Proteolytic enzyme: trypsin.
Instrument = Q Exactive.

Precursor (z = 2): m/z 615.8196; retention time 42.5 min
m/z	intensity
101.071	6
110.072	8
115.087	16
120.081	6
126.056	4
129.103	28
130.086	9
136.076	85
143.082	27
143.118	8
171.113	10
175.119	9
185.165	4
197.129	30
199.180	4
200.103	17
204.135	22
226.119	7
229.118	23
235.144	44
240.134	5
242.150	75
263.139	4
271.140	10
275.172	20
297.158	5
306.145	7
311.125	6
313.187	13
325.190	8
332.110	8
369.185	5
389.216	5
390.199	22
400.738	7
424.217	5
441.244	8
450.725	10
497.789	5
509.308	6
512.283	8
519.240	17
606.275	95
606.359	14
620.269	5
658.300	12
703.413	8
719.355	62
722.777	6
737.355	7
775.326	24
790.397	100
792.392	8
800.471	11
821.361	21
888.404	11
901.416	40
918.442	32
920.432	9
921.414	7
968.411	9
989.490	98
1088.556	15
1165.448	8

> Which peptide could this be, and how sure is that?
AAVAQAISEDAGK, almost certain

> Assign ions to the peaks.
{"y8": 790.397, "y10": 989.490, "y6": 606.275, "b3": 242.150, "y7": 719.355, "y9-17": 901.416, "y9": 918.442, "y1-18": 129.103, "b2": 143.082, "y4": 390.199, "y2": 204.135, "y3": 275.172, "int(AQ)": 200.103, "y5": 519.240, "a2": 115.087, "y11": 1088.556, "b4": 313.187, "int(AV)": 171.113, "int(AQA)": 271.140, "y9-18^2": 450.725, "y1-17": 130.086, "int(SED)": 332.110, "b5": 441.244, "int(AV-28)": 143.118, "b6": 512.283, "Imm-Q": 101.071, "b5-17": 424.217}

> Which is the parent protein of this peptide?
Dynein heavy chain at 16F (Dhc16F, Q9VWZ3), residues 2694 to 2706.

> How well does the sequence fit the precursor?
m/z calculated: 615.8199. Resulting error: -0.4 ppm.

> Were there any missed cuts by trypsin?
Zero.